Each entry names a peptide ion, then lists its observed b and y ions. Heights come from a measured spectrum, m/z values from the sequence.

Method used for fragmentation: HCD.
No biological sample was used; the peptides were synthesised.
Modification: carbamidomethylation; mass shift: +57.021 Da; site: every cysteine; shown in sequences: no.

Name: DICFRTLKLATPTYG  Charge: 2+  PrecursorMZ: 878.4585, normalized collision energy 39
437.203 = 1000 (y4); 239.103 = 950 (y2); 1034.545 = 660 (b8)
906.450 = 520 (b7); 340.150 = 360 (y3); 389.149 = 340 (b3)
692.318 = 320 (b5); 1218.666 = 270 (b10); 793.366 = 250 (b6)
1147.629 = 250 (b9); 229.118 = 240 (b2); 574.318 = 160 (b9^2)
1319.714 = 160 (b11); 538.251 = 130 (y5); 536.217 = 70 (b4)
609.837 = 60 (b10^2)

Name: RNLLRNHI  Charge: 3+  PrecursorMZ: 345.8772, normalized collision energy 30
384.235 = 1000 (b3); 327.214 = 420 (b5^2); 452.765 = 420 (b7^2)
132.102 = 260 (y1); 271.151 = 140 (b2); 767.464 = 110 (b6)
497.319 = 80 (b4); 269.161 = 50 (y2); 539.305 = 40 (y4)
652.389 = 30 (y5)

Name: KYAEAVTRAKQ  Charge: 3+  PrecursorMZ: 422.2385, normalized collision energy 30
603.357 = 1000 (y5); 487.275 = 962 (y9^2); 773.463 = 942 (y7)
568.807 = 885 (y10^2); 902.505 = 712 (y8); 702.426 = 615 (y6)
147.076 = 596 (y1); 451.756 = 423 (y8^2); 387.235 = 346 (y7^2)
563.282 = 346 (b5); 559.819 = 269 (b10^2); 973.543 = 269 (y9)
990.537 = 250 (b9); 492.245 = 154 (b4); 495.772 = 154 (b9^2)
502.310 = 154 (y4); 292.166 = 115 (b2); 275.171 = 77 (y2)
351.716 = 77 (y6^2); 363.203 = 58 (b3); 460.253 = 58 (b8^2)
302.182 = 38 (y5^2); 346.208 = 38 (y3); 662.351 = 38 (b6)

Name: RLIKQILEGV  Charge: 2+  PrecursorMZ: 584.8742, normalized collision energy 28
497.824 = 1000 (b8^2); 865.598 = 830 (b7); 752.514 = 600 (b6)
383.277 = 540 (b3); 526.335 = 360 (b9^2); 376.761 = 320 (b6^2)
639.430 = 320 (b5); 433.303 = 310 (b7^2); 511.371 = 310 (b4)
304.150 = 280 (y3); 417.234 = 200 (y4); 175.108 = 180 (y2)
118.086 = 160 (y1); 994.641 = 160 (b8); 270.192 = 70 (b2)
530.318 = 70 (y5); 786.472 = 70 (y7); 320.219 = 60 (b5^2)
658.377 = 50 (y6); 1051.662 = 30 (b9); 1012.640 = 20 (y9)
899.556 = 10 (y8)

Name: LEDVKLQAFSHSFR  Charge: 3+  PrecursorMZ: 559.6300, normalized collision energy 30
717.878 = 1000 (y12^2); 782.399 = 680 (y13^2); 610.830 = 620 (y10^2)
633.310 = 530 (y5); 660.365 = 440 (y11^2); 243.134 = 400 (b2)
851.416 = 400 (y7); 979.474 = 390 (y8); 780.379 = 320 (y6)
546.278 = 290 (y4); 1092.558 = 290 (y9); 358.161 = 280 (b3)
546.783 = 230 (y9^2); 409.219 = 220 (y3); 273.643 = 160 (y4^2)
317.159 = 110 (y5^2); 175.119 = 90 (y1); 897.504 = 80 (b8)
390.693 = 70 (y6^2); 322.187 = 60 (y2); 585.324 = 60 (b5)
457.229 = 50 (b4); 426.212 = 40 (y7^2); 490.241 = 40 (y8^2)
1220.653 = 20 (y10); 678.351 = 10 (b12^2)

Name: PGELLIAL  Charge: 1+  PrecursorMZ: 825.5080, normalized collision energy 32
397.208 = 1000 (b4); 510.292 = 960 (b5); 284.124 = 740 (b3)
623.376 = 260 (b6); 694.413 = 120 (b7); 155.081 = 90 (b2)
203.139 = 20 (y2); 316.223 = 10 (y3)

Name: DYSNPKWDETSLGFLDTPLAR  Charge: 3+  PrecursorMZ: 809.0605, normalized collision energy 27
989.541 = 1000 (y9); 672.367 = 930 (y6); 785.452 = 690 (y7)
557.341 = 550 (y5); 932.520 = 380 (y8); 456.293 = 320 (y4)
747.331 = 140 (b13^2); 279.098 = 120 (b2); 1323.549 = 120 (b11)
1493.654 = 120 (b13); 1102.625 = 80 (y10); 1135.469 = 80 (b9)
1006.427 = 70 (b8); 175.119 = 60 (y1); 662.278 = 60 (b11^2)
366.130 = 50 (b3); 480.173 = 50 (b4); 568.238 = 50 (b9^2)
618.762 = 50 (b10^2); 1236.517 = 50 (b10); 891.400 = 40 (b7)
973.505 = 40 (y17^2); 1189.658 = 40 (y11); 1436.633 = 40 (b12)
246.156 = 30 (y2); 466.764 = 30 (y8^2); 705.320 = 30 (b6)
820.865 = 30 (b14^2); 1640.723 = 30 (b14); 718.820 = 20 (b12^2)

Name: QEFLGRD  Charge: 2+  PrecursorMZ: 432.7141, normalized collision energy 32
347.167 = 1000 (y3); 607.320 = 940 (y5); 460.251 = 720 (y4)
366.195 = 240 (b6^2); 736.362 = 190 (y6); 258.108 = 60 (b2)
290.146 = 40 (y2); 134.045 = 20 (y1); 405.177 = 20 (b3)
304.164 = 10 (y5^2)

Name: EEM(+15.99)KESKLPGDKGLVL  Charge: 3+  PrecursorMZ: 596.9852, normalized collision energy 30
798.472 = 1000 (y8); 399.740 = 970 (y8^2); 132.102 = 410 (y1)
496.242 = 250 (b8^2); 231.170 = 210 (y2); 779.893 = 160 (b14^2)
701.419 = 130 (y7); 991.477 = 130 (b8); 878.392 = 110 (b7)
829.427 = 90 (b15^2); 259.092 = 80 (b2); 529.371 = 50 (y5)
663.265 = 50 (b5); 694.840 = 50 (b12^2); 723.351 = 50 (b13^2)
911.556 = 50 (y9); 439.700 = 40 (b7^2); 406.128 = 30 (b3)
750.297 = 30 (b6); 534.223 = 20 (b4); 628.366 = 20 (y12^2)
630.792 = 20 (b11^2); 644.398 = 20 (y6); 692.414 = 20 (y13^2)
544.768 = 10 (b9^2)

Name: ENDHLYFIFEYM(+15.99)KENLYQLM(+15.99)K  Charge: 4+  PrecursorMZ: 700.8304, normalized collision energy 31
919.394 = 1000 (b7); 772.326 = 550 (b6); 884.918 = 420 (y13^2)
885.403 = 400 (b20^3); 294.148 = 370 (y2); 698.354 = 370 (y5)
746.862 = 370 (y11^2); 1032.479 = 370 (b8); 609.263 = 340 (b5)
407.232 = 280 (y3); 147.113 = 270 (y1); 535.291 = 250 (y4)
811.384 = 250 (y12^2); 496.179 = 200 (b4); 665.331 = 200 (y10^2)
1054.524 = 120 (y8); 925.481 = 110 (y7); 1182.619 = 110 (y9)
591.813 = 90 (y9^2); 995.438 = 80 (b15^2); 460.201 = 50 (b7^2)
1179.547 = 50 (b9); 1329.654 = 50 (y10); 244.093 = 40 (b2)
498.244 = 30 (y11^3); 731.353 = 30 (y16^3)

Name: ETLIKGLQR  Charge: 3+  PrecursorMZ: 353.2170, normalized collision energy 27
473.283 = 1000 (y4); 301.193 = 790 (y5^2); 357.735 = 550 (y6^2)
601.378 = 510 (y5); 414.277 = 280 (y7^2); 303.178 = 250 (y2)
175.119 = 110 (y1); 293.184 = 90 (b5^2); 714.462 = 90 (y6)
416.262 = 80 (y3); 464.801 = 80 (y8^2); 231.098 = 10 (b2)

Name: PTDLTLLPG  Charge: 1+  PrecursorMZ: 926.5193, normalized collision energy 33
314.135 = 1000 (b3); 641.350 = 796 (b6); 427.219 = 571 (b4)
528.266 = 521 (b5); 754.435 = 184 (b7); 173.092 = 112 (y2)
199.108 = 102 (b2)

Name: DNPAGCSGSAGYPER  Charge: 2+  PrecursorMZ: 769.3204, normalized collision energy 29
654.786 = 1000 (y13^2); 1140.474 = 770 (y11); 401.214 = 420 (y3)
923.422 = 370 (y9); 1211.511 = 260 (y12); 1083.452 = 250 (y10)
230.077 = 240 (b2); 836.390 = 230 (y8); 621.299 = 160 (y5)
1308.564 = 150 (y13); 327.130 = 140 (b3); 692.336 = 130 (y6)
779.368 = 100 (y7); 175.119 = 90 (y1); 398.167 = 80 (b4)
564.278 = 60 (y4); 455.188 = 50 (b5); 615.219 = 20 (b6)